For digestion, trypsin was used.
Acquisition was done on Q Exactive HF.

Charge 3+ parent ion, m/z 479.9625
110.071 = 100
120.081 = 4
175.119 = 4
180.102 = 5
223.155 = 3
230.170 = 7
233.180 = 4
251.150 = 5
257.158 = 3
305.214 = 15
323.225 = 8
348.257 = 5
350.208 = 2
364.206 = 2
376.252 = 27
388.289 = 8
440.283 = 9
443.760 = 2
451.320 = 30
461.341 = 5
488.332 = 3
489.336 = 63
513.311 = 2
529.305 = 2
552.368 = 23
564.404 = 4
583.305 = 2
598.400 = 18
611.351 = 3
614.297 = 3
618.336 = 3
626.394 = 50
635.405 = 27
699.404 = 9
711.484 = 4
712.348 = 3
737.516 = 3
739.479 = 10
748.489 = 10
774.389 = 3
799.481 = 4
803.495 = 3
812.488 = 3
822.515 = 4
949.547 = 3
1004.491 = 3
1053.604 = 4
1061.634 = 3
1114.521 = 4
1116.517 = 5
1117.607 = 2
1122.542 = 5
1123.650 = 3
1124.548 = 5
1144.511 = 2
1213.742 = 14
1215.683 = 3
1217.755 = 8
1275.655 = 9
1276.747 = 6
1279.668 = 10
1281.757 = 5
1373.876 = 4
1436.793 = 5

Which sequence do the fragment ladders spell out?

The uncharged mass of the precursor at m/z 479.9625 (3+) is 1436.866 Da.

y-ion ladder, read starting at the C-terminus, from H2O plus a proton (19.018):
y1 451.320: +432.302 = K(+304.21)
y2 552.368: +101.048 = T
y3 699.404: +147.036 = M(+15.99)
y4 812.488: +113.084 = L/I
y5 949.547: +137.059 = H
Whole peptide (MH+) minus the last y ion: 488.33 = possibly A + L/I, after taking off the terminal +304.21

From a start of one proton (1.007), the b ions read from the N-terminal end:
b1 376.252: +375.245 = A with the terminal +304.21
b2 489.336: +113.084 = L/I
b3 626.394: +137.058 = H
b4 739.479: +113.085 = L/I
From the final b ion to the full peptide (MH+, water subtracted): 680.38 = an open gap

For the matched peptide, [TMTpro]-ALHLM[Oxidation]TK[TMTpro], the calculated mass is 1436.867 Da. Note that the steps do not separate L from I.

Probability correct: 0.99
Identified fragments: H immonium 110.071; int(LH-CO) 223.155; int(LH) 251.150; intact tag 305.214; a1 348.257; y3²⁺ 350.208; b1 376.252; b5²⁺ 443.760; y1 451.320; a2 461.341; b2 489.336; y2 552.368; a3 598.400; b3 626.394; y3-CH4SO 635.405; y3 699.404; a4 711.484; b4 739.479; y4-CH4SO 748.489; y4 812.488; b5-CH4SO 822.515; y5 949.547